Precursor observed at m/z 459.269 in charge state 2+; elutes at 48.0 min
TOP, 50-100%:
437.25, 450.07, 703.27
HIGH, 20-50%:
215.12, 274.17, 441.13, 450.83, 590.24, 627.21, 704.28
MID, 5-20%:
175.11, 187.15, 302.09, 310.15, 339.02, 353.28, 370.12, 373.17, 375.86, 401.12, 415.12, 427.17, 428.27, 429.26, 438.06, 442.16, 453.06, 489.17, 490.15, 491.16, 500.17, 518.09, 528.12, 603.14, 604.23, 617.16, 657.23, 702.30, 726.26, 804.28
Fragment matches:
375.86,y3 +DNK
489.17,y4 +I
590.24,y5 +T
703.27,y6 +L
804.28,y7 +T
215.12,b2 +IT
657.23,b6
310.15,b3-H2O
187.15,a2
450.07,prec-H2O^2
704.28,y6 isotope
Assignment: ITLTIDNK 99%
Calculated mass: 916.5229 Da
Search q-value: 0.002
Organism: Escherichia coli

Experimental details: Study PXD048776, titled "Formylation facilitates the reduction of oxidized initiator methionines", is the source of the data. Organism: Escherichia coli. Sample conditions: method: C18 nanoLC, Orbitrap Fusion Lumos, positive mode, DDA CID. The protease used was trypsin. Peptide fragmentation: CID. Fragments were measured at unit resolution, so match them within 0.5 m/z.